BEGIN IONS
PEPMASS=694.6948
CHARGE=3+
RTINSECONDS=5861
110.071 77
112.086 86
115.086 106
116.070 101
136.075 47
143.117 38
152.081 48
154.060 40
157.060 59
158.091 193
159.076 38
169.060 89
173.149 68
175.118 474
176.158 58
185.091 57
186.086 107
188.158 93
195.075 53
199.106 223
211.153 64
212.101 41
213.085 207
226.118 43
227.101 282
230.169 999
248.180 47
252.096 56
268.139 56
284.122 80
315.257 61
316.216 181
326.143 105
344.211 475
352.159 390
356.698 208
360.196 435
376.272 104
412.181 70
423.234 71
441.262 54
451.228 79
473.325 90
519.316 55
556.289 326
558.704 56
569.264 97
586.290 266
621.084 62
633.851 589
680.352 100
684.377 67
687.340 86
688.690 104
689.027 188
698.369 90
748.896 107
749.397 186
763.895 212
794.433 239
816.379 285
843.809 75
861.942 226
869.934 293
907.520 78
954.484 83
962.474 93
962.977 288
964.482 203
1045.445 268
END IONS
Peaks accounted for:
- y1, 175.118
- y3, 360.196
- y5, 586.290
- y6, 687.340
- y7, 816.379
- y10, 1045.445
- y14 2+, 763.895
- y16 2+, 869.934
- b1, 344.211
- b2, 441.262
- b3, 556.289
- b4 2+, 356.698
- b7 2+, 519.316
- b10 2+, 633.851
- b11 2+, 698.369
- b12 2+, 748.896
- b14 2+, 861.942
- b16 2+, 954.484
- y1-NH3, 158.091
- y5-NH3, 569.264
- b5-NH3, 794.433
- b6-NH3, 907.520
- a1, 316.216
- precursor-H2O 3+, 688.690
- int. PD-CO, 185.091
- int. GQ, 186.086
- int. TP, 199.106
- int. PD, 213.085
- int. PE, 227.101
- int. PEG, 284.122
- int. PEGQ, 412.181
- Imm-R-NH3, 112.086
- whole tag, 230.169
- precursor-H2O 3+ M+1, 689.027
- b12 2+ M+1, 749.397
Possible peptides:
* (+229.16)-NPDRVLIGGDETPEGQR, 0.99
Molecular formula: C84[13C]4H145N26[15N]O31
Bonds covered: 10 of 16
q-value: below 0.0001
Measured neutral mass: 2081.063 Da
Order taken from the database: V5-I7, G8-D10, P13-E14, G15-Q16

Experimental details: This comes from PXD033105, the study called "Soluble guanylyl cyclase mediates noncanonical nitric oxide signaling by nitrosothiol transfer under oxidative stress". The study covers Mus musculus and Rattus norvegicus. The proteins were cleaved with trypsin. The data come from Q Exactive HF.